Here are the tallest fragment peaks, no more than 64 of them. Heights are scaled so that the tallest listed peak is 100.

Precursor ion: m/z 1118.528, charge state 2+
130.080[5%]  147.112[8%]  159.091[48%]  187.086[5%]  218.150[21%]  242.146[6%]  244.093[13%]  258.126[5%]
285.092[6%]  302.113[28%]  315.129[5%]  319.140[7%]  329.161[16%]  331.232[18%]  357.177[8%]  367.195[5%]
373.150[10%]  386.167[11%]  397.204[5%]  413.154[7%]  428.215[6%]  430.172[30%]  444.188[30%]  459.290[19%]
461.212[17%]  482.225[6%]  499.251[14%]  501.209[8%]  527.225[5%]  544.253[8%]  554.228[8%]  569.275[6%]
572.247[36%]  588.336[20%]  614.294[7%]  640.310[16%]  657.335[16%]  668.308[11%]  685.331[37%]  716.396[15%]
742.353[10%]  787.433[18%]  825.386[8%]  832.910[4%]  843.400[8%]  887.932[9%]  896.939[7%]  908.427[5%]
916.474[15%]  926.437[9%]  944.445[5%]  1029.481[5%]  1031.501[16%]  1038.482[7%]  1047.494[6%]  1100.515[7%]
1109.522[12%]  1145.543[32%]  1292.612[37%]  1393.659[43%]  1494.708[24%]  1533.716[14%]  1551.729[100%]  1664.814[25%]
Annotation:
ion	m/z
y1	147.11
imm. W	159.09
y2	218.15
internal-DQ	244.09
internal-WD	302.11
b3	329.16
y3	331.23
internal-DQL	357.18
internal-AWD	373.15
internal-QQ[+0.9840]Q	386.17
internal-WDQ	430.17
b4	444.19
y4	459.29
internal-QQ[+0.9840]QL	499.25
internal-AWDQ	501.21
a5	544.25
b5	572.25
y5	588.34
a6	657.34
b6-NH3	668.31
b6	685.33
y6	716.40
b7	742.35
y7	787.43
b8-H2O	825.39
y15++	832.91
b8	843.40
y16-H2O++	887.93
y16++	896.94
y8	916.47
b9-H2O	926.44
b9	944.45
y9	1031.50
y18-H2O++	1038.48
y18++	1047.49
prec-H2O++	1109.52
y10	1145.54
y11	1292.61
y12	1393.66
y13	1494.71
y14-H2O	1533.72
y14	1551.73
y15	1664.81
Sequences that fit:
1. AAWDQLGTTFNDEAQQ[+0.9840]QLAK, good, 95%
Elemental formula: C97H146N26O35
Monoisotopic mass: 2235.0444 Da
Bonds covered: 18 of 19
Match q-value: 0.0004
Neutral mass: 2235.041 Da
Residues whose order the peaks leave open: none

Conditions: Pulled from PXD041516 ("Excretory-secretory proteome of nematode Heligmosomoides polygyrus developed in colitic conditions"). Organism of origin: Heligmosomoides polygyrus bakeri. Experimental condition: material: excretory-secretory products; time: L4 stage (6 days post infection). The digestion used trypsin. For these measurements the instrument was LTQ Orbitrap Elite.